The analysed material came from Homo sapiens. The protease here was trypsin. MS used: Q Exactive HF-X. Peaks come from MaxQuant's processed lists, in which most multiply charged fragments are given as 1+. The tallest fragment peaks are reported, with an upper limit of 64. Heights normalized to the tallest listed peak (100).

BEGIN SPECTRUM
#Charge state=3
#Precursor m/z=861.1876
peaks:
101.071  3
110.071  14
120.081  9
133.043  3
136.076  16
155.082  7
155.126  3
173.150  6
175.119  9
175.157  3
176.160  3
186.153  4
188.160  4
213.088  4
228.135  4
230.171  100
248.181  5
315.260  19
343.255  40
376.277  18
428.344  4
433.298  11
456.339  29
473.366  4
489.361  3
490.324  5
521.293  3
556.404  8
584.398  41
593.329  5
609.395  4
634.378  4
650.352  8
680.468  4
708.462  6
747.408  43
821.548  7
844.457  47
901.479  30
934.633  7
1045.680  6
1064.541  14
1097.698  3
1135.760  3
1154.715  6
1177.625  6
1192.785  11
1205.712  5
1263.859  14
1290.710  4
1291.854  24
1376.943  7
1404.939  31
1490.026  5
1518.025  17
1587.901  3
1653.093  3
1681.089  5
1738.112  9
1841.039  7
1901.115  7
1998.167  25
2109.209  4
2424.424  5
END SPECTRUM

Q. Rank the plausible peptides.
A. (tmt)-LLQPPK(tmt)GVLLYGPPGC(cam)GK(tmt) (0.99)

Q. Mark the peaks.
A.
| m/z | ion |
|---|---|
| 230.171 | tag ion |
| 844.457 | y6 |
| 747.408 | y5 |
| 584.398 | b3 |
| 343.255 | b1 |
| 1404.939 | b9 |
| 901.479 | y7 |
| 456.339 | b2 |
| 1998.167 | y15 |
| 1291.854 | b8 |
| 315.260 | a1 |
| 376.277 | y1 |
| 1518.025 | b10 |
| 136.076 | immonium Y |
| 1263.859 | a8 |
| 1064.541 | y8 |
| 433.298 | y2 |
| 1192.785 | b7 |
| 1738.112 | b12 |
| 556.404 | a3 |
| 650.352 | y4 |
| 1376.943 | a9 |
| 155.082 | int. GP |
| 821.548 | int. PPK(tmt)GVL |
| 1901.115 | y14 |
| 1177.625 | y9 |
| 708.462 | int. PPK(tmt)GV |
| 1490.026 | a10 |
| 593.329 | y3 |
| 1681.089 | b11 |
| 2109.209 | y16-NH3 |
| 428.344 | a2 |
| 609.395 | int. PPK(tmt)G |
| 1290.710 | y10 |
| 1135.760 | b6 |
| 101.071 | immonium Q |
| 1653.093 | a11 |
| 133.043 | immonium C(cam) |